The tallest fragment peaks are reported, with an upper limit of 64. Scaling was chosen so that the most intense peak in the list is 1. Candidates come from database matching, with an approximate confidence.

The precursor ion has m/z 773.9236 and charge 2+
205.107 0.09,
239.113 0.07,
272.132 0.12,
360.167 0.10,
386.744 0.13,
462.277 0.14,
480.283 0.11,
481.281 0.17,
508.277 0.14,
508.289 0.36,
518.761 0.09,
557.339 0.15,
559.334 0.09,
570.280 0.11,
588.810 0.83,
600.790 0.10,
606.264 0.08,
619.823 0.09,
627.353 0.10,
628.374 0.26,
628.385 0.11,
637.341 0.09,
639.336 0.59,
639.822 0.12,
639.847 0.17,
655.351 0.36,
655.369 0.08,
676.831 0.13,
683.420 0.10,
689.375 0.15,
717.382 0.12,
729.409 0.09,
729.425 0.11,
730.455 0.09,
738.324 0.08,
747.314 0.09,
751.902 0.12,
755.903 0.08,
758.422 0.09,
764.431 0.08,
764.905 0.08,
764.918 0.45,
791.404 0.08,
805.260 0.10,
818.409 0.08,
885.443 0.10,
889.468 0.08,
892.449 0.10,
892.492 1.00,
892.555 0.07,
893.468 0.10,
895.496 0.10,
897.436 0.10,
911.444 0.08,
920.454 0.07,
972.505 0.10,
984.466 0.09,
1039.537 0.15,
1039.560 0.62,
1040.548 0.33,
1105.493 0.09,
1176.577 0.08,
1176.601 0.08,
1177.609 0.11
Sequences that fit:
  LGVTHFYTAPTAIR, 99%
Mods: none | Monoisotopic mass: 1545.8304 Da | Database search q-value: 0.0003 | Protein match: Acetate--CoA ligase (NEF87_005086, A0ABY6HZQ2) | Observed mass: 1545.833 Da
Peaks accounted for: y5 (557.339), y6 (628.374), y7 (729.425), y8 (892.492), y9 (1039.560), y10 (1176.601), y10++ (588.810), y11++ (639.336), y13++ (717.382), b5 (508.289), b6 (655.351), b7 (818.409), b6-H2O (637.341), b9-H2O (972.505), precursor-H2O++ (764.918), int TH (239.113), y10 iso1 (1177.609)

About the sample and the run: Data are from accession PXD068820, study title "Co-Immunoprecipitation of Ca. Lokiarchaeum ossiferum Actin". The sample is from Candidatus Lokiarchaeum ossiferum. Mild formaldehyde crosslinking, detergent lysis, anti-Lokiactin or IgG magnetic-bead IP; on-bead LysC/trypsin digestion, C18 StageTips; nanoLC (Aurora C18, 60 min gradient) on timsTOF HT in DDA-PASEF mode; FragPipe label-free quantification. Experimental condition: material: formaldehyde-crosslinked cell lysate; treatment: anti-Lokiactin antibody pull-down; extract: immunoprecipitation, on-bead digest. Proteins were digested with trypsin. Analysis was carried out on timsTOF HT.